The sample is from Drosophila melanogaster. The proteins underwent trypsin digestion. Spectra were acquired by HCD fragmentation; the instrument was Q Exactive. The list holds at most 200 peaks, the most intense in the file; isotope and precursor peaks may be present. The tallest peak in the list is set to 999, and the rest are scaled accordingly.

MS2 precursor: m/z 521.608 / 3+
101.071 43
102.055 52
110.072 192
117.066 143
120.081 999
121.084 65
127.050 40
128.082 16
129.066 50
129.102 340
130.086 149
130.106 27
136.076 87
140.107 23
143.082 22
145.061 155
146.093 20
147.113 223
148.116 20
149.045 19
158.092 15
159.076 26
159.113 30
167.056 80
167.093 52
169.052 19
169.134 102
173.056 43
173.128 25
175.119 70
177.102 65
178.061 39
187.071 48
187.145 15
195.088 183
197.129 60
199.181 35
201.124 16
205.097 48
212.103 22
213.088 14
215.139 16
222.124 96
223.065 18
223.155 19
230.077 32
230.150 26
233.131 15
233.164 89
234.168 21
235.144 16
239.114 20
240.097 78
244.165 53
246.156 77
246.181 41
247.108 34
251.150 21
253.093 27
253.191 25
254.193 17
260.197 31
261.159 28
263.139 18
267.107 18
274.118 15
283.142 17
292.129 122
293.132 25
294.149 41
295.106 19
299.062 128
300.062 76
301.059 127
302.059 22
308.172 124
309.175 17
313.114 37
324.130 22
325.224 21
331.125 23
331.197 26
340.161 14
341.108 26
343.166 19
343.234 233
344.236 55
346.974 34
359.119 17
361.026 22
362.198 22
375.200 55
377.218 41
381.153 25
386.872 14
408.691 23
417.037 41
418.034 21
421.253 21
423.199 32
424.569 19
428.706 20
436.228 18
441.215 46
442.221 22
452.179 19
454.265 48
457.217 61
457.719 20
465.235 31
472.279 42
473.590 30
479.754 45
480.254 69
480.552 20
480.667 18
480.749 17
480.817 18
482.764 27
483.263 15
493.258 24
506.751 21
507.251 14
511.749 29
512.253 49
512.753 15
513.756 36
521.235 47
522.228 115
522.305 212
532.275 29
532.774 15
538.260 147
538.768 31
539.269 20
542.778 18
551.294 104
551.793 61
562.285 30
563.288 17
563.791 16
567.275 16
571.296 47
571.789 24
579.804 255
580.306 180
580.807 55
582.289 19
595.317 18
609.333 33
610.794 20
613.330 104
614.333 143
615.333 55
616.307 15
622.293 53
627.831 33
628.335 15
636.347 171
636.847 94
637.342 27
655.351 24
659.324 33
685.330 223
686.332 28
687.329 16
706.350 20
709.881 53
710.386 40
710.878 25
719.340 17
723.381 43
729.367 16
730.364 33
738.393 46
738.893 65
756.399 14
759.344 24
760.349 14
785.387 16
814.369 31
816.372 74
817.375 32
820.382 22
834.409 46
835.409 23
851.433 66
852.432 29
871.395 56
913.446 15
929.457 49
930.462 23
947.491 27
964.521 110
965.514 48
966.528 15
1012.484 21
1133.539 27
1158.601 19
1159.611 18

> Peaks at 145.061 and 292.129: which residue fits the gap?
That is a gap of 147.068, so it matches phenylalanine (F) (residue mass 147.068).

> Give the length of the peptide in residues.
It contains 14 residues.

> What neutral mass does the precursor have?
It comes to 1561.802 Da, via (m/z − 1.00728) × 3.

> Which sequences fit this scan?
SGFIGHLQNHEPVK - almost certain, 99%

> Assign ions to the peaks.
101.071 imm Q, 102.055 imm E, 110.072 imm H, 117.066 a2, 120.081 imm F, 121.084 imm F iso1, 127.050 b2-H2O, 129.102 y1-H2O, 130.086 y1-NH3, 130.106 y1-H2O iso1, 145.061 b2, 147.113 y1, 148.116 y1 iso1, 167.093 internal GH-CO, 169.134 internal PV-CO, 177.102 internal GF-CO, 195.088 internal GH, 197.129 internal PV, 205.097 internal GF, 223.155 internal HL-CO, 233.164 internal FI-CO, 234.168 internal FI-CO iso1, 239.114 internal HE-CO, 246.181 y2, 251.150 internal HL, 261.159 internal FI, 267.107 internal HE, 274.118 b3-H2O, 292.129 b3, 293.132 b3 iso1, 308.172 internal IGH, 309.175 internal IGH iso1, 325.224 y3-H2O, 343.234 y3, 344.236 y3 iso1, 375.200 internal GFIG, 381.153 internal NHE, 421.253 internal IGHL, 424.569 y11^3+, 436.228 internal GHLQ, 454.265 y4-H2O, 472.279 y4, 473.590 y12^3+, 482.764 y8^2+, 483.263 y8^2+ iso1, 542.778 y9-NH3^2+, 551.294 y9^2+, 551.793 y9^2+ iso1, 571.296 y10-NH3^2+, 579.804 y10^2+, 580.306 y10^2+ iso1, 580.807 y10^2+ iso2, 609.333 y5, 610.794 b11^2+, 627.831 y11-NH3^2+, 628.335 y11-NH3^2+ iso1, 636.347 y11^2+, 636.847 y11^2+ iso1, 659.324 b12^2+, 706.350 y6-NH3, 709.881 y12^2+, 710.386 y12^2+ iso1, 723.381 y6, 738.393 y13^2+, 738.893 y13^2+ iso1, 834.409 y7-NH3, 835.409 y7-NH3 iso1, 851.433 y7, 852.432 y7 iso1, 947.491 y8-NH3, 964.521 y8, 1158.601 y10, 1159.611 y10 iso1